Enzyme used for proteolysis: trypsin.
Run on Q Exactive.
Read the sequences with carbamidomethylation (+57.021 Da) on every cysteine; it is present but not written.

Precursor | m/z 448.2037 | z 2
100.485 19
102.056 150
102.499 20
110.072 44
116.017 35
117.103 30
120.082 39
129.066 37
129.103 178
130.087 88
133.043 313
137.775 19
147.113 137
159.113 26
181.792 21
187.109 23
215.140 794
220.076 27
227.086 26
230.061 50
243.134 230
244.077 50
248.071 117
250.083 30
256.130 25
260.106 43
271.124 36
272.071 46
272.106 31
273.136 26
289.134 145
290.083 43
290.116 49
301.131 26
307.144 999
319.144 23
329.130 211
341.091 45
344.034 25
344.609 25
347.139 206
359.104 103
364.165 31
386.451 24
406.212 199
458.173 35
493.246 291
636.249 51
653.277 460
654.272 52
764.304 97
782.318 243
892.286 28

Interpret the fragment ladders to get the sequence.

The precursor, m/z 448.2037 with charge state 2+, has neutral mass 894.393 Da.

y ions, from the C-terminus, starting at water plus a proton (19.018):
y1 147.113: +128.095 = K
y2 307.144: +160.031 = C(+57.02)
y3 406.212: +99.068 = V
y4 493.246: +87.034 = S
y5 653.277: +160.031 = C(+57.02)
y6 782.318: +129.041 = E
Last y -> MH+ (whole peptide): 113.08 = L/I

The matched peptide reads LECSVCK and has a calculated mass of 894.394 Da. These steps cannot tell L from I.

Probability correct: 0.99
Annotated peaks: 147.113 -> y1, 307.144 -> y2, 406.212 -> y3, 493.246 -> y4, 653.277 -> y5, 782.318 -> y6, 243.134 -> b2, 129.103 -> y1-H2O, 130.087 -> y1-NH3, 289.134 -> y2-H2O, 290.116 -> y2-NH3, 636.249 -> y5-NH3, 764.304 -> y6-H2O, 215.140 -> a2, 159.113 -> internal SV-CO, 187.109 -> internal SV, 220.076 -> internal CS-CO, 230.061 -> internal CS-H2O, 248.071 -> internal CS, 260.106 -> internal VC, 272.071 -> internal EC-H2O, 290.083 -> internal EC, 329.130 -> internal CSV-H2O, 347.139 -> internal CSV, 102.056 -> E immonium, 133.043 -> C(cam) immonium